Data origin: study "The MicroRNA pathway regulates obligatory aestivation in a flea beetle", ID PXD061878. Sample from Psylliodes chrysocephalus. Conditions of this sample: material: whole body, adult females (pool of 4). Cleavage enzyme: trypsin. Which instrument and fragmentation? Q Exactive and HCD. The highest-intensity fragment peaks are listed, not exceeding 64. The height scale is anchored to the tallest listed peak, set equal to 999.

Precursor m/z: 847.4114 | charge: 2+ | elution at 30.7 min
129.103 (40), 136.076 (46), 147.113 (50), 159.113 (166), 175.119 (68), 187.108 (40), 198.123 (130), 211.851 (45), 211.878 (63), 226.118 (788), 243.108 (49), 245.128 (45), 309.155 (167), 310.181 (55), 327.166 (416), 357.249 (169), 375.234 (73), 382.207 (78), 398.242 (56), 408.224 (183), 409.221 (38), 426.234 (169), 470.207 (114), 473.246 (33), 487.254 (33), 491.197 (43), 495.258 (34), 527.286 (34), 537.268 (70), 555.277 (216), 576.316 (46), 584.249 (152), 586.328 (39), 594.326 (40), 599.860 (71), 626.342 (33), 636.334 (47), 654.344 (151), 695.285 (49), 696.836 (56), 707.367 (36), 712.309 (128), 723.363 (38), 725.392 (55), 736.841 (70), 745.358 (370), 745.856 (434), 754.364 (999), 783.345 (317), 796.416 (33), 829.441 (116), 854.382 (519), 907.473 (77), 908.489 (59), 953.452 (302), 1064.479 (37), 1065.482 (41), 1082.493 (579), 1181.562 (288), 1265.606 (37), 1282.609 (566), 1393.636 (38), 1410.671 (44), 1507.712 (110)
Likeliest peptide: SVPQTVEVAAQNC[Carbamidomethyl]YK (0.99)
Modified residues: carbamidomethylation on C13 | Precursor mass error: -3.5 ppm | Matched intensity: 81% | From protein: Triosephosphate isomerase (PSYICH_LOCUS10982, A0A9P0GCX0) | Residues: 59-73 | Organism: Psylliodes chrysocephalus
Matched peaks:
129.103  y1-H2O
136.076  imm Y
147.113  y1
159.113  a2
187.108  b2
198.123  internal PQ-CO
226.118  internal PQ
243.108  internal QN
309.155  internal PQT-H2O
327.166  internal PQT
426.234  internal VPQT
470.207  y3
495.258  b5-H2O
555.277  internal PQTVE
584.249  y4
594.326  b6-H2O
654.344  internal PQTVEV
695.285  y5-NH3
696.836  y12-H2O++
712.309  y5
723.363  b7-H2O
745.358  y13-H2O++
745.856  y13-NH3++
754.364  y13++
783.345  y6
854.382  y7
953.452  y8
1064.479  y9-H2O
1065.482  y9-H2O iso1
1082.493  y9
1181.562  y10
1282.609  y11
1393.636  y12-NH3
1410.671  y12
1507.712  y13